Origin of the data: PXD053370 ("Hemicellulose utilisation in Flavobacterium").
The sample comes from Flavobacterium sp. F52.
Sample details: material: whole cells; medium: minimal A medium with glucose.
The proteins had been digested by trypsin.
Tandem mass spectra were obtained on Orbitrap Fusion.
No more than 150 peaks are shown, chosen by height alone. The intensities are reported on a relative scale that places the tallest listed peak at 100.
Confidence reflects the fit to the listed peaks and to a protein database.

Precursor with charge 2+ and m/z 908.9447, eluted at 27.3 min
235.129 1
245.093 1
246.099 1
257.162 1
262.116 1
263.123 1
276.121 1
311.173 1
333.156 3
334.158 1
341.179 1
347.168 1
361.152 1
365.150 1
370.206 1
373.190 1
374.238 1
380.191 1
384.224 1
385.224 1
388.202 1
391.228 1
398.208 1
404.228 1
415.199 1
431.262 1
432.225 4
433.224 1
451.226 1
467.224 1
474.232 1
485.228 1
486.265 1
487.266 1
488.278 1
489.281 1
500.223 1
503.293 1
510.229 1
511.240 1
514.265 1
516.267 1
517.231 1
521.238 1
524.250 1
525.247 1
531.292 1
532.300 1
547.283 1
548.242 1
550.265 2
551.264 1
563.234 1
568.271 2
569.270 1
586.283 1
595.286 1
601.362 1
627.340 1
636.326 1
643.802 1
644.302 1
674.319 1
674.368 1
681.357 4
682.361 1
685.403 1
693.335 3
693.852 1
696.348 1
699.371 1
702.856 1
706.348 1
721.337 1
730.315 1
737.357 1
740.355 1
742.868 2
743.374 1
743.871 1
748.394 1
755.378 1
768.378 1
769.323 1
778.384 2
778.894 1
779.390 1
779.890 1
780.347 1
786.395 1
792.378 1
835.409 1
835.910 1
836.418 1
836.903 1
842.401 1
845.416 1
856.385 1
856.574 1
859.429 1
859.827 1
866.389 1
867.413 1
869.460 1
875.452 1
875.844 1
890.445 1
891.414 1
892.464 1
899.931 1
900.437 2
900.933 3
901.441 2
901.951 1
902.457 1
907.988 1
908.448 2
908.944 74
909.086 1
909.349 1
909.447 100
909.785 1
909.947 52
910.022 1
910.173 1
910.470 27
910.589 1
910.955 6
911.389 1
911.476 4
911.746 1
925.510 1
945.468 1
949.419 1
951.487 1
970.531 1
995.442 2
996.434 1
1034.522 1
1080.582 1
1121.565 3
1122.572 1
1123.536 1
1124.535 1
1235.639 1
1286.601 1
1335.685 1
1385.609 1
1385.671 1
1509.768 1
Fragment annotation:
347.168  y(3) +GDR
510.229  y(4) +Y
737.357  y(6) +NL
866.389  y(7) +E
995.442  y(8) +E
1123.536  y(9) +K
1286.601  y(10) +Y
643.802  y(10)++
1385.671  y(11) +V
693.335  y(11)++
742.868  y(12)++ +V
778.384  y(13)++ +A
835.409  y(14)++ +N
262.116  b(2) +FN
333.156  b(3) +A
432.225  b(4) +V
531.292  b(5) +V
951.487  b(8) +YKE
245.093  b(2)-NH3
415.199  b(4)-NH3
514.265  b(5)-NH3
755.378  b(13)-H2O++
404.228  a(4)
503.293  a(5)
899.931  prec-H2O++
900.437  prec-NH3++
908.944  prec++
384.224  internal NAVV
263.123  b(2) M+1
334.158  b(3) M+1
385.224  internal NAVV M+1
433.224  b(4) M+1
644.302  y(10)++ M+1
743.374  y(12)++ M+1
743.871  y(12)++ M+2
835.910  y(14)++ M+1
836.418  y(14)++ M+2
900.933  prec-NH3++ M+1
901.441  prec-NH3++ M+2
909.447  prec++ M+1
909.947  prec++ M+2
1124.535  y(9) M+1
Rank 1: FNAVVYKEENLYGDR
Conf.: 0.99
Elemental formula: C82H121N21O26
Precursor error: -2.4 ppm
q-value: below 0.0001
Protein match: Gliding motility protein GldO (BB050_00766, A0A1G5KDD9)
Protein positions: 281-295
Measured neutral mass: 1815.875 Da